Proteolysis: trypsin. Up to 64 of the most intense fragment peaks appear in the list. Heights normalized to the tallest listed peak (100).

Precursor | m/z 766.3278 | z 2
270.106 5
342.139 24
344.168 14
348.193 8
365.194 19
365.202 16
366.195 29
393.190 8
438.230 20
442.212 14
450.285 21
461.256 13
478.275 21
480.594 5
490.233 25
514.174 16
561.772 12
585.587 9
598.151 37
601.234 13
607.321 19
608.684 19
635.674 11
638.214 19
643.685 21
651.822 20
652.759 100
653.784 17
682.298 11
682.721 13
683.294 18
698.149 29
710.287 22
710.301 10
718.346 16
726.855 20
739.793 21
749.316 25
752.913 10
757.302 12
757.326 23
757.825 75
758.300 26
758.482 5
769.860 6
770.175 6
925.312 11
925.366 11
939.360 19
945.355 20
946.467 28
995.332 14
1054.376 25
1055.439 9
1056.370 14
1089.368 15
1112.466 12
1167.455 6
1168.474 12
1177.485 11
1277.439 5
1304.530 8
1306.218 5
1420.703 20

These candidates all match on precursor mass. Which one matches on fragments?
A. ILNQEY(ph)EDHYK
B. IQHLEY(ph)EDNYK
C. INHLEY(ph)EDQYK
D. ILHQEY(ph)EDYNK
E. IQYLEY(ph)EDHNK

INHLEY(ph)EDQYK, listed as C. How many b and y ions does each candidate match? 0 for A, 0 for B, 9 for C, 0 for D and 0 for E.

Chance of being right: 99%
Interpreted peaks: 438.230 [y3+] | 682.298 [y5+] | 925.312 [y6+] | 1054.376 [y7+] | 1167.455 [y8+] | 1304.530 [y9+] | 652.759 [y9++] | 365.194 [b3+] | 478.275 [b4+] | 607.321 [b5+] | 461.256 [b4-NH3+] | 757.326 [p-H2O++] | 757.825 [p-NH3++]